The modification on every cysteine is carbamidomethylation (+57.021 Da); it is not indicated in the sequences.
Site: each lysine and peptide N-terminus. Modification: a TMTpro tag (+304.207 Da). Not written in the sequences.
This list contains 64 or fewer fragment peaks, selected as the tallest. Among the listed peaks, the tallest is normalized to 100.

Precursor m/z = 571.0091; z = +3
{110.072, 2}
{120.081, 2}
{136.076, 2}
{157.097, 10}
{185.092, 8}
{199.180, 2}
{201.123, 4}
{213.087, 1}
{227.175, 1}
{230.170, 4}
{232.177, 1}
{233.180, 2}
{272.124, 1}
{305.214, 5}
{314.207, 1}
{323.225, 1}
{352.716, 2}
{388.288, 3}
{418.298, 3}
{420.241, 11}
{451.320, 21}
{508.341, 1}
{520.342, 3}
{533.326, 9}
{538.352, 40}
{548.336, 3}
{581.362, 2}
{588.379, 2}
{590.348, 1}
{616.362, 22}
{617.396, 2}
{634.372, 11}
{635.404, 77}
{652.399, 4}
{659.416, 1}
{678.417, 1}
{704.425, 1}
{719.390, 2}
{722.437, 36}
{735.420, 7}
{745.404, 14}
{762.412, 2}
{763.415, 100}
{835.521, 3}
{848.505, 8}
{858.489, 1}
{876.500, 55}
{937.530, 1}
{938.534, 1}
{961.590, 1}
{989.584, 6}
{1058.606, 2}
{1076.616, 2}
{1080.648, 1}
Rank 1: DLTELISPSK
P(correct): 99%
Next best: none found
Calculated mass: 1710.0060 Da | Share of listed intensity explained: 91% | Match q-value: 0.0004 | Source protein: 3-hydroxyisobutyryl-CoA hydrolase (HIBCH, A0A9F2N7M6) | Observed mass: 1710.005 Da | Residues the ladder does not order: none
Ion assignments: 451.320 = y1, 538.352 = y2, 635.404 = y3, 722.437 = y4, 835.521 = y5, 420.241 = b1, 533.326 = b2, 634.372 = b3, 763.415 = b4, 876.500 = b5, 989.584 = b6, 1076.616 = b7, 520.342 = y2-18, 617.396 = y3-18, 704.425 = y4-18, 352.716 = y4-18(2+), 616.362 = b3-18, 745.404 = b4-18, 858.489 = b5-18, 1058.606 = b7-18, 735.420 = a4, 848.505 = a5, 961.590 = a6, 157.097 = SP-28 internal, 185.092 = SP internal, 199.180 = LI-28 internal, 201.123 = IS internal, 227.175 = LI internal, 272.124 = SPS internal, 314.207 = LIS internal, 305.214 = intact tag

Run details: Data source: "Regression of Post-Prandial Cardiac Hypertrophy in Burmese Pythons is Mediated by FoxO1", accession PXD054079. Species of origin: Python bivittatus. Sample conditions: material: heart ventricle tissue; mixed: pooled feeding timepoints (TMT multiplex). Digestion of the proteins employed trypsin. Instrument: Q Exactive HF-X. Peaks come from MaxQuant's processed lists, in which most multiply charged fragments are given as 1+.